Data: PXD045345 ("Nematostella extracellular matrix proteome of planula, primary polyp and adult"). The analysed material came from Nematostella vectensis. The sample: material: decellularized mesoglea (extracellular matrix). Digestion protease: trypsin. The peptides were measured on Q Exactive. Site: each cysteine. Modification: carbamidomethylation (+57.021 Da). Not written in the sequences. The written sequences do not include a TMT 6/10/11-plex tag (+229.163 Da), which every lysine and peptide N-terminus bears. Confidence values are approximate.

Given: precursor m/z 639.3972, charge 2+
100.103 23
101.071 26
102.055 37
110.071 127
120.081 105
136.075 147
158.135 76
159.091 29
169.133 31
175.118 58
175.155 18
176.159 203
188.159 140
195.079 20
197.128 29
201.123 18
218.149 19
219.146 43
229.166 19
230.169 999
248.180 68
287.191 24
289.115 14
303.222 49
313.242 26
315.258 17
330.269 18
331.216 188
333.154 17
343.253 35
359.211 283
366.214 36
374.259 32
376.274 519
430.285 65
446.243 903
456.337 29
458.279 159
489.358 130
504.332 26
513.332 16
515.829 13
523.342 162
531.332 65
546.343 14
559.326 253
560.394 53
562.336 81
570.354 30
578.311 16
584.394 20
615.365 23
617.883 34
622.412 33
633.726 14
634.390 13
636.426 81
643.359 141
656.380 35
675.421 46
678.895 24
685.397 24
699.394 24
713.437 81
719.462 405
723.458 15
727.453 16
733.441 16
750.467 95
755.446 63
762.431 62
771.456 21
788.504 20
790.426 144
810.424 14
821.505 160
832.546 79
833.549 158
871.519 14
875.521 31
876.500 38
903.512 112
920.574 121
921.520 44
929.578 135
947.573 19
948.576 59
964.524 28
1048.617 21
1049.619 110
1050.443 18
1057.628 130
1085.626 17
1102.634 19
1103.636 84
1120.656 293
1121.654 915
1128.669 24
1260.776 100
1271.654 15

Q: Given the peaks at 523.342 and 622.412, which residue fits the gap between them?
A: Peak-to-peak difference 99.070; matches valine (V), residue mass 99.068.

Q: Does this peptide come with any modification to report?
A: The answer is no.

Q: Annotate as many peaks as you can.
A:
| m/z | ion |
|---|---|
| 230.169 | tag ion |
| 446.243 | b2 |
| 376.274 | y1 |
| 719.462 | y4 |
| 559.326 | b3 |
| 331.216 | b1 |
| 523.342 | y2 |
| 120.081 | F immonium |
| 832.546 | y5 |
| 531.332 | a3 |
| 755.446 | b5 |
| 303.222 | a1 |
| 656.380 | b4 |
| 622.412 | y3 |
| 947.573 | y6 |
| 727.453 | a5 |

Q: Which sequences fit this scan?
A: TDIPVFK, 99%

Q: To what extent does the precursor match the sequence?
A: From the calculated m/z, 639.3971, an error of +0.1 ppm follows.

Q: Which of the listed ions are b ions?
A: b1, b2, b3, b4 and b5.

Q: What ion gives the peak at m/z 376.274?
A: At m/z 376.274 the ion is y1, which denotes the last residue (K), charge 1+.

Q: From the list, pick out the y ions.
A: y1, y2, y3, y4, y5 and y6.